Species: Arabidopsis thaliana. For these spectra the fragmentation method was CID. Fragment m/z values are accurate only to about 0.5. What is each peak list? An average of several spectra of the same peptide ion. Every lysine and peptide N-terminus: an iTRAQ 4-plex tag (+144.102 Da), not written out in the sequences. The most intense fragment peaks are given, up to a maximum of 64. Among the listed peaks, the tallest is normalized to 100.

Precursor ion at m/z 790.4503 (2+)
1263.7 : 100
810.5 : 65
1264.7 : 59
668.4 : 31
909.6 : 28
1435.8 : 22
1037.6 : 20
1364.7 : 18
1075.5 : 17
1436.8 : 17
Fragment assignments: y10+ = 1263.7, y6+ = 810.5, y10+ 13C = 1264.7, y4+ = 668.4, y7+ = 909.6, y8+ = 1037.6, y11+ = 1364.7, b9+ = 1075.5
Interpretation: ATPEQVAAYTLK
How sure: 0.99
Close rivals: none
Modifications: only the fixed ones
Bonds covered: 7 of 11